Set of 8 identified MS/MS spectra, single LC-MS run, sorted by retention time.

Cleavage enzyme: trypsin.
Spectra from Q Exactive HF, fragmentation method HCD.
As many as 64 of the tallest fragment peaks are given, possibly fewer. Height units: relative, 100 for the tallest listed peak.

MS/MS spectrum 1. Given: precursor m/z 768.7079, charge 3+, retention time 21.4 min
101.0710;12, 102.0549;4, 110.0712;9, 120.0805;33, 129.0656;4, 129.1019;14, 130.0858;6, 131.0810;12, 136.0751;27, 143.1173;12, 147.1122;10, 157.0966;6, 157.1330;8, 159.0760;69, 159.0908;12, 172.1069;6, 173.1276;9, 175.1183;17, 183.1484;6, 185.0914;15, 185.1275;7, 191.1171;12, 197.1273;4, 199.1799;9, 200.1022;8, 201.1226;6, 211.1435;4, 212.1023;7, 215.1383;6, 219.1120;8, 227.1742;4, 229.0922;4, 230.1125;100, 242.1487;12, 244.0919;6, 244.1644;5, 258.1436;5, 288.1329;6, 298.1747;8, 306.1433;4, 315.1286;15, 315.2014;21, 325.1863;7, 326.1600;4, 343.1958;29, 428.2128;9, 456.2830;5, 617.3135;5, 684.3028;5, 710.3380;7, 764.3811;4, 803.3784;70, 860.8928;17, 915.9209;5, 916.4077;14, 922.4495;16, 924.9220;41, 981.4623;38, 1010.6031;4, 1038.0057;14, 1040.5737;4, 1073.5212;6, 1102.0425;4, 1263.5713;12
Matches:
  TGALIQDWRPEDSAFWQQR, 0.99
Peak labels: immonium Q = 101.0710 | immonium E = 102.0549 | immonium F = 120.0805 | GA internal = 129.0656 | a2 = 131.0810 | AL-28 internal = 157.1330 | b2 = 159.0760 | immonium W = 159.0908 | y1 = 175.1183 | AL internal = 185.1275 | AF-28 internal = 191.1171 | LI-28 internal = 199.1799 | b3-18 = 212.1023 | AF internal = 219.1120 | LI internal = 227.1742 | b3 = 230.1125 | IQ internal = 242.1487 | QD internal = 244.0919 | SAF-18 internal = 288.1329 | SAF internal = 306.1433 | a4 = 315.2014 | b4-18 = 325.1863 | b4 = 343.1958 | b5 = 456.2830 | y4 = 617.3135 | y11^2+ = 710.3380 | y5 = 764.3811 | y12^2+ = 803.3784 | y13^2+ = 860.8928 | y14-18^2+ = 915.9209 | y14-17^2+ = 916.4077 | y7 = 922.4495 | y14^2+ = 924.9220 | y15^2+ = 981.4623 | y16^2+ = 1038.0057 | y17^2+ = 1073.5212 | y18^2+ = 1102.0425 | y10 = 1263.5713

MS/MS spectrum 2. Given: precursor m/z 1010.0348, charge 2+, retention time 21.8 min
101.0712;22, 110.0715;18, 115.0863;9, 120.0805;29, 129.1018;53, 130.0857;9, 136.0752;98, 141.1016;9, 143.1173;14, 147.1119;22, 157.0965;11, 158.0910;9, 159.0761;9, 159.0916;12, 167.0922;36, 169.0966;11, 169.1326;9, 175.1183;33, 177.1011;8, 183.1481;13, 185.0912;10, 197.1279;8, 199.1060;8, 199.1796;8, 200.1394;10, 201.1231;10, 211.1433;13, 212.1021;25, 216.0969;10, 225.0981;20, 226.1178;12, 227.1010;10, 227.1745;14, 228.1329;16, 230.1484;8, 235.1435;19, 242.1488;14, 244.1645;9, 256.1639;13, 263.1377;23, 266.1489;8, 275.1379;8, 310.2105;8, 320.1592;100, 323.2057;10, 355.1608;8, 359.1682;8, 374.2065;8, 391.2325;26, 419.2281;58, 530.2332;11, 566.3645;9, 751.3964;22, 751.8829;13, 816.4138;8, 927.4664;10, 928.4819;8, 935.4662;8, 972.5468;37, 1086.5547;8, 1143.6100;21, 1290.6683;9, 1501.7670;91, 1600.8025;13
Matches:
  GVYVVPNFGNPSGITLSAAR, 0.90
Peak labels: immonium F = 120.0805 | a2 = 129.1018 | immonium Y = 136.0752 | b2 = 157.0965 | y1-17 = 158.0910 | SA internal = 159.0761 | VP-28 internal = 169.1326 | y1 = 175.1183 | PS internal = 185.0912 | VP internal = 197.1279 | LS internal = 201.1231 | PN internal = 212.1021 | VY-28 internal = 235.1435 | VY internal = 263.1377 | b3 = 320.1592 | PNF internal = 359.1682 | a4 = 391.2325 | b4 = 419.2281 | PNFGN internal = 530.2332 | y15^2+ = 751.3964 | y10 = 972.5468 | y12 = 1143.6100 | y13 = 1290.6683 | y15 = 1501.7670

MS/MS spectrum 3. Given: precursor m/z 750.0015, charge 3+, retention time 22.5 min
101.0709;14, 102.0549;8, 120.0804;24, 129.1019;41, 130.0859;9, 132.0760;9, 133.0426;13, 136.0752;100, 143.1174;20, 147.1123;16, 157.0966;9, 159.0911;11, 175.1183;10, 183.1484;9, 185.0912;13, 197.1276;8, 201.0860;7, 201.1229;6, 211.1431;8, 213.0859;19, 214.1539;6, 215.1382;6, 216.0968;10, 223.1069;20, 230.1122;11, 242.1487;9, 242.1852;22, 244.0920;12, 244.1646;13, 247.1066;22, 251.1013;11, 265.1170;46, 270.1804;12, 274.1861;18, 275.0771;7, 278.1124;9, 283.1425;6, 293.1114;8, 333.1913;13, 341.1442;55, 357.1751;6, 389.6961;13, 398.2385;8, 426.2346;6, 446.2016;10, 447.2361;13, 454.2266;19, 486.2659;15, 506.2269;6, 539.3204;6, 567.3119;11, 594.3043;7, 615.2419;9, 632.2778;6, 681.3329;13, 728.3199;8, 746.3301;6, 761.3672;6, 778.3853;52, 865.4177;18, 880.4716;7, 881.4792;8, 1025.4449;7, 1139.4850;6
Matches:
  EYPDQILSYNC(cam)SPSFNWK, 0.99
Peak labels: immonium Q = 101.0709 | a1 = 102.0549 | immonium F = 120.0804 | y1-18 = 129.1019 | y1-17 = 130.0859 | immonium C(cam) = 133.0426 | immonium Y = 136.0752 | y1 = 147.1123 | SP-28 internal = 157.0966 | immonium W = 159.0911 | SP internal = 185.0912 | LS internal = 201.1229 | PD internal = 213.0859 | QI-28 internal = 214.1539 | DQ-28 internal = 216.0968 | SY-28 internal = 223.1069 | QI internal = 242.1487 | DQ internal = 244.0920 | SY internal = 251.1013 | a2 = 265.1170 | YN internal = 278.1124 | b2 = 293.1114 | y2 = 333.1913 | PDQ internal = 341.1442 | DQI internal = 357.1751 | y6^2+ = 389.6961 | PSFN internal = 446.2016 | y3 = 447.2361 | PDQI internal = 454.2266 | PDQIL internal = 567.3119 | y4 = 594.3043 | b5-18 = 615.2419 | PSFNW internal = 632.2778 | y5 = 681.3329 | b6-18 = 728.3199 | b6 = 746.3301 | y6-17 = 761.3672 | y6 = 778.3853 | y7 = 865.4177 | y8 = 1025.4449 | y9 = 1139.4850

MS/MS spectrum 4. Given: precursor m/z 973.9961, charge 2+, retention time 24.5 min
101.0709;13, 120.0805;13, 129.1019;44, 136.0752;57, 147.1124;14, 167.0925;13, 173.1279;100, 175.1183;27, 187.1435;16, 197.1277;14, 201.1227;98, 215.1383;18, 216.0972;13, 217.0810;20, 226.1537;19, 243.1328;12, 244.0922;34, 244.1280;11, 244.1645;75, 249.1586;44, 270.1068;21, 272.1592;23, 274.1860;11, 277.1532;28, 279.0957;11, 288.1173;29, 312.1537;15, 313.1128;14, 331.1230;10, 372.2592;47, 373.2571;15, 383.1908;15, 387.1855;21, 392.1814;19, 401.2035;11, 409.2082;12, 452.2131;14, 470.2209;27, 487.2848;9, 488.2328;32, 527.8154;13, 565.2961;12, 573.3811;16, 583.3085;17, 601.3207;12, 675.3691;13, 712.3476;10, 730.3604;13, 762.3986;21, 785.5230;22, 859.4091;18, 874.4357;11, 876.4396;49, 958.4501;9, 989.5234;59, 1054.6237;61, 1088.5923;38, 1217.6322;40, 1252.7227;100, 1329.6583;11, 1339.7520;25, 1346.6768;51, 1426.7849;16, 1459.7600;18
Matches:
  SLADTLEEVLNSSTDKPK, 0.99
Peak labels: y1-18 = 129.1019 | y1 = 147.1124 | a2 = 173.1279 | TL-28 internal = 187.1435 | TL-18 internal = 197.1277 | b2 = 201.1227 | TL internal = 215.1383 | DT internal = 217.0810 | y2-18 = 226.1537 | LE internal = 243.1328 | DK internal = 244.1280 | y2 = 244.1645 | ADT-18 internal = 270.1068 | b3 = 272.1592 | ADT internal = 288.1173 | y3 = 372.2592 | b4 = 387.1855 | LADT internal = 401.2035 | b5-18 = 470.2209 | y4 = 487.2848 | b5 = 488.2328 | b6-18 = 583.3085 | b6 = 601.3207 | y6 = 675.3691 | b7-18 = 712.3476 | b7 = 730.3604 | y7 = 762.3986 | b8 = 859.4091 | y8 = 876.4396 | y9 = 989.5234 | y10 = 1088.5923 | y11 = 1217.6322 | y12-17 = 1329.6583 | y12 = 1346.6768 | y13 = 1459.7600

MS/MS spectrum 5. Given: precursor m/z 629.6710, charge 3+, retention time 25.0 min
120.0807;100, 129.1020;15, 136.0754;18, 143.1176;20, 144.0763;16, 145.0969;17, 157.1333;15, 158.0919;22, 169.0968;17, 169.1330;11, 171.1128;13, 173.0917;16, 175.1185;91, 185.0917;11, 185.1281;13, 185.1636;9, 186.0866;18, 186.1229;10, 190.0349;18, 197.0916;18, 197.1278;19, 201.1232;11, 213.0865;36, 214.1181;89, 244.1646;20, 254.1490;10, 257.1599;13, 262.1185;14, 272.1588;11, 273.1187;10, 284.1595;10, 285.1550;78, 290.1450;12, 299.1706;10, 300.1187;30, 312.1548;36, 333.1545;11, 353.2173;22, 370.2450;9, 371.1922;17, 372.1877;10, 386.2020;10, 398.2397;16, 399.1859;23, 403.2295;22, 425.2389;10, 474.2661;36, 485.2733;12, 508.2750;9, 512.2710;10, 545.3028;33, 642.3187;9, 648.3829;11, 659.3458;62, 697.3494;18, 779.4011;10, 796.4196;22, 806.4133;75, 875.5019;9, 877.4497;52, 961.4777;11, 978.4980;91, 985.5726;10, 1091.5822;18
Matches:
  VNAISPDVITAFNAALDR, 0.99
Peak labels: immonium F = 120.0807 | TA-28 internal = 145.0969 | AI-28 internal = 157.1333 | y1-17 = 158.0919 | TA internal = 173.0917 | y1 = 175.1185 | SP internal = 185.0917 | AI internal = 185.1281 | NA internal = 186.0866 | a2 = 186.1229 | b2-17 = 197.0916 | IS internal = 201.1232 | PD internal = 213.0865 | b2 = 214.1181 | AIS-18 internal = 254.1490 | a3 = 257.1599 | FN internal = 262.1185 | AIS internal = 272.1588 | y2-17 = 273.1187 | b3 = 285.1550 | y2 = 290.1450 | NAI internal = 299.1706 | SPD internal = 300.1187 | PDV internal = 312.1548 | AFN internal = 333.1545 | a4 = 370.2450 | AALD internal = 371.1922 | y3-17 = 386.2020 | b4 = 398.2397 | SPDV internal = 399.1859 | y3 = 403.2295 | PDVI internal = 425.2389 | y4 = 474.2661 | b5 = 485.2733 | y5 = 545.3028 | y6-17 = 642.3187 | y6 = 659.3458 | b7 = 697.3494 | b8 = 796.4196 | y7 = 806.4133 | y8 = 877.4497 | y9-17 = 961.4777 | y9 = 978.4980 | y10 = 1091.5822

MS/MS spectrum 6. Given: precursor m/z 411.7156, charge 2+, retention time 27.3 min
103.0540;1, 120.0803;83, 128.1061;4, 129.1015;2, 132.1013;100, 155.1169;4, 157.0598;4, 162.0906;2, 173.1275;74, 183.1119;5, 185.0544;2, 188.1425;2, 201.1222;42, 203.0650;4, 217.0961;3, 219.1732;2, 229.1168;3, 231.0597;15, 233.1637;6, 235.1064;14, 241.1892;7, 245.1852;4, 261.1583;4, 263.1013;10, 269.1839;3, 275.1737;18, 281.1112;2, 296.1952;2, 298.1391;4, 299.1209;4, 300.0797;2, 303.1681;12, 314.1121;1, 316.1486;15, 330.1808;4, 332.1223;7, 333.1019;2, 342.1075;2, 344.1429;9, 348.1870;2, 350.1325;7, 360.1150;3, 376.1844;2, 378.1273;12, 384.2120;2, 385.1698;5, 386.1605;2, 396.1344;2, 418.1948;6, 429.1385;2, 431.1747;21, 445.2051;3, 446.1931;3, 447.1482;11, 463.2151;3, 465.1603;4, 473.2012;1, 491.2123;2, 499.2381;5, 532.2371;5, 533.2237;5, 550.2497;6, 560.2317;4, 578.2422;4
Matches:
  SLDDFLL, 0.90
Peak labels: immonium F = 120.0803 | y1 = 132.1013 | a2 = 173.1275 | b2-18 = 183.1119 | b2 = 201.1222 | DD-28 internal = 203.0650 | LD internal = 229.1168 | DD internal = 231.0597 | FL-28 internal = 233.1637 | DF-28 internal = 235.1064 | y2 = 245.1852 | FL internal = 261.1583 | DF internal = 263.1013 | b3-18 = 298.1391 | b3 = 316.1486 | LDD internal = 344.1429 | DFL internal = 376.1844 | DDF internal = 378.1273 | b4 = 431.1747 | LDDF internal = 491.2123 | a5 = 550.2497 | b5-18 = 560.2317 | b5 = 578.2422

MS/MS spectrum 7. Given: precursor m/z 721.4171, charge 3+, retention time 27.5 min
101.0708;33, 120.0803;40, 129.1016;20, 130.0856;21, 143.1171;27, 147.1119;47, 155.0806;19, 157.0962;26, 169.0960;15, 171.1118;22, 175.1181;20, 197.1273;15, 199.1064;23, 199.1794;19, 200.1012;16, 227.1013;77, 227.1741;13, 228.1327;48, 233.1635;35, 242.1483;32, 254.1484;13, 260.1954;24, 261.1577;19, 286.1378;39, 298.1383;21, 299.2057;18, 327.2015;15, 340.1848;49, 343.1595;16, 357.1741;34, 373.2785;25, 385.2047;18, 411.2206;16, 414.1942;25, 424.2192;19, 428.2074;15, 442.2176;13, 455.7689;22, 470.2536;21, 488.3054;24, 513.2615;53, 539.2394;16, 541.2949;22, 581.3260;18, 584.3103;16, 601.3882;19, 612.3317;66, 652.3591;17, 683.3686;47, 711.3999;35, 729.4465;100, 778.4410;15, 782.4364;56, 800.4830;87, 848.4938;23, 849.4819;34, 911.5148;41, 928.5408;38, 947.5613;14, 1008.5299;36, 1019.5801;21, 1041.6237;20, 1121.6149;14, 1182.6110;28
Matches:
  VGAVDAVVAPELLQAGALDLIK, 0.99
Peak labels: immonium Q = 101.0708 | a2 = 129.1016 | y1-17 = 130.0856 | AV-28 internal = 143.1171 | y1 = 147.1119 | b2 = 157.0962 | AP internal = 169.0960 | AV internal = 171.1118 | PE-28 internal = 199.1064 | LL-28 internal = 199.1794 | QA internal = 200.1012 | PE internal = 227.1013 | LL internal = 227.1741 | b3 = 228.1327 | LQ internal = 242.1483 | y2 = 260.1954 | AVD internal = 286.1378 | APE internal = 298.1383 | a4 = 299.2057 | b4 = 327.2015 | PEL internal = 340.1848 | GAVD internal = 343.1595 | AVDA internal = 357.1741 | y3 = 373.2785 | VDAV internal = 385.2047 | APEL internal = 411.2206 | b5-18 = 424.2192 | y9-18^2+ = 455.7689 | y4 = 488.3054 | b6 = 513.2615 | PELLQ internal = 581.3260 | y5 = 601.3882 | b7 = 612.3317 | PELLQA internal = 652.3591 | b8 = 711.3999 | y7 = 729.4465 | b9 = 782.4364 | y8 = 800.4830 | y9-17 = 911.5148 | y9 = 928.5408 | b11 = 1008.5299 | y10 = 1041.6237 | b12 = 1121.6149

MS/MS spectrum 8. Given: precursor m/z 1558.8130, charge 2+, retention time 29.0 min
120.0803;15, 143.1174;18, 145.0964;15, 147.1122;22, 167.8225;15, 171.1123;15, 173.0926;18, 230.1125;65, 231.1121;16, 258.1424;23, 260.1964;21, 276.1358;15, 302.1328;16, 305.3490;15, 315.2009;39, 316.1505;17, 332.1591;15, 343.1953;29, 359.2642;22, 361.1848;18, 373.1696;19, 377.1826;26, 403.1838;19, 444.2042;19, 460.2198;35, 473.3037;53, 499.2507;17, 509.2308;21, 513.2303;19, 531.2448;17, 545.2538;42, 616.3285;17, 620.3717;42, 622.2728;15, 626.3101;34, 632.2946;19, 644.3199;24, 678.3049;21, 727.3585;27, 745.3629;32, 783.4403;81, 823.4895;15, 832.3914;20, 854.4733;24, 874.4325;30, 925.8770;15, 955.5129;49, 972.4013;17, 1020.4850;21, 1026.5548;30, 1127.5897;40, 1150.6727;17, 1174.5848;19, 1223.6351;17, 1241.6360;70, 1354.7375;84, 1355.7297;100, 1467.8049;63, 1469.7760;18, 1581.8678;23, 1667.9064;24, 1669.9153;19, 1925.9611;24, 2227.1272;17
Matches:
  TAGISDVTFQTAEQSLILNTATAYFNVLK, 0.99
Peak labels: immonium F = 120.0803 | GI-28 internal = 143.1174 | a2 = 145.0964 | y1 = 147.1122 | GI internal = 171.1123 | b2 = 173.0926 | b3 = 230.1125 | GIS internal = 258.1424 | y2 = 260.1964 | SDV internal = 302.1328 | a4 = 315.2009 | ISD internal = 316.1505 | b4 = 343.1953 | y3 = 359.2642 | FNV internal = 361.1848 | GISD internal = 373.1696 | TFQ internal = 377.1826 | y4 = 473.3037 | b6 = 545.2538 | a7 = 616.3285 | y5 = 620.3717 | b7-18 = 626.3101 | b7 = 644.3199 | b8-18 = 727.3585 | b8 = 745.3629 | y6 = 783.4403 | y7 = 854.4733 | b9-18 = 874.4325 | y8 = 955.5129 | b10 = 1020.4850 | y9 = 1026.5548 | y10 = 1127.5897 | b12-18 = 1174.5848 | y11-18 = 1223.6351 | y11 = 1241.6360 | y12 = 1354.7375 | y12 isotope = 1355.7297 | y13 = 1467.8049 | y15 = 1667.9064